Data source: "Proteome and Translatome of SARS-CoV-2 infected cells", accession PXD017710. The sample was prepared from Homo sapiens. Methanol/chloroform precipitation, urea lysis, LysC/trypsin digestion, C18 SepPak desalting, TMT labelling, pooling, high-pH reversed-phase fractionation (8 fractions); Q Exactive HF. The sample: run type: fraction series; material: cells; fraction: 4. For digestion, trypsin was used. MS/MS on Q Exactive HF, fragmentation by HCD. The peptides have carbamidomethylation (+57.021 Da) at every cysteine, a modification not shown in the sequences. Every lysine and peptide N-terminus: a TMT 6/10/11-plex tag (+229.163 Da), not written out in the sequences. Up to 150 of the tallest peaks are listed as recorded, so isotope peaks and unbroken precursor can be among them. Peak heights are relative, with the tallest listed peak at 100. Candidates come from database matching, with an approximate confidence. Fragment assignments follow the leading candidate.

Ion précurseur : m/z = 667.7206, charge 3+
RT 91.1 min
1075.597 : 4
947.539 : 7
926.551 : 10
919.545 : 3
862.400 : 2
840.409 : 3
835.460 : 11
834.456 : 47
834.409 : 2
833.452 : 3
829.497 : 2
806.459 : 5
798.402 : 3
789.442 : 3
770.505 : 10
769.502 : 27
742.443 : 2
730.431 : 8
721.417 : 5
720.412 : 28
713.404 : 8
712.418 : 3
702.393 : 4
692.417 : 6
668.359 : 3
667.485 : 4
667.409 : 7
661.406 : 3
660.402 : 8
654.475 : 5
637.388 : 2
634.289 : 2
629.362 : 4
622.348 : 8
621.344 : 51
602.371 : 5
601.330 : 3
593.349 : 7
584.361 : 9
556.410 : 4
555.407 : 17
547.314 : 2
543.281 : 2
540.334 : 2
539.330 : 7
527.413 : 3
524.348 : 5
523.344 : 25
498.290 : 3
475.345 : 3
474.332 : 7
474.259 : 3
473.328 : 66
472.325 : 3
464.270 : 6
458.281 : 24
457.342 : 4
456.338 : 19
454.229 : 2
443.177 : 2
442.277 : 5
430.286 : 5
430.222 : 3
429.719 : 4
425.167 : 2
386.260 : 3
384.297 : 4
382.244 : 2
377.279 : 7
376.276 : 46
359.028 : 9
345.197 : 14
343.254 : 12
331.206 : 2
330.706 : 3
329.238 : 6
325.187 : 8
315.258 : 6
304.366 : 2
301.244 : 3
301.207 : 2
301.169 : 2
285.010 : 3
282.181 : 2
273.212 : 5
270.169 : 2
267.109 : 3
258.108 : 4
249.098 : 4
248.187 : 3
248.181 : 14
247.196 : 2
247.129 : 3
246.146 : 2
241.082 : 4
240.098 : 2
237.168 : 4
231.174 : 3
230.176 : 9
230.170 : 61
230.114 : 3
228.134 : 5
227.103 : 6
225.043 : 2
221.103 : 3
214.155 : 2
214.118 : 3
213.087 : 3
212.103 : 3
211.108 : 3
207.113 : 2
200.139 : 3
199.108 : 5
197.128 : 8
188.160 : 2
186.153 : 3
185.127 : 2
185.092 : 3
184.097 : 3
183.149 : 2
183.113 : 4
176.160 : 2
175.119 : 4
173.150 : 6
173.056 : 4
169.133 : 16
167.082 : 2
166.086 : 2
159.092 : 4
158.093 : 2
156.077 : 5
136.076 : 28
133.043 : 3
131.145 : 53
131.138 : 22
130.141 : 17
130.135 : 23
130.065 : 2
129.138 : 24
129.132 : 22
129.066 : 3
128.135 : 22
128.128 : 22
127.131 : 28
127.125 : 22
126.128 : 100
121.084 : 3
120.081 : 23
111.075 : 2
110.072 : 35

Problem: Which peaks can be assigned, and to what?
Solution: 376.28 y1+; 473.33 y2+; 237.17 y2++; 602.37 y3+; 730.43 y4+; 829.50 y5+; 926.55 y6+; 345.20 b1+; 458.28 b2+; 621.34 b3+; 720.41 b4+; 834.46 b5+; 947.54 b6+; 1075.60 b7+; 584.36 y3-H2O+; 712.42 y4-H2O+; 713.40 y4-NH3+; 430.29 a2+; 593.35 a3+; 692.42 a4+; 806.46 a5+; 919.55 a6+; 169.13 int. PV-CO; 197.13 int. PV; 199.11 int. EP-CO; 200.14 int. NI-CO; 214.12 int. VN; 227.10 int. EP; 228.13 int. NI; 230.11 int. QE-CO; 240.10 int. QE-H2O; 258.11 int. QE; 325.19 int. QPV; 454.23 int. PVQE; 136.08 imm(Y); 230.17 cleaved tag; 126.13 reporter; 127.13 reporter; 127.13 reporter; 128.13 reporter; 128.14 reporter; 129.13 reporter; 129.14 reporter; 130.14 reporter; 130.14 reporter; 131.14 reporter; 131.15 reporter; 231.17 cleaved tag 13C; 377.28 y1+ 13C; 474.33 y2+ 13C; 622.35 b3+ 13C; 721.42 b4+ 13C; 835.46 b5+ 13C

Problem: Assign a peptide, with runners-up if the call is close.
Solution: DLYVNIQPVQEPK [confident, 99%]

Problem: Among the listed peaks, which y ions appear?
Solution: y1, y2, y3, y4, y5 and y6.

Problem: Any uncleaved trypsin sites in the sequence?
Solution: No missed sites.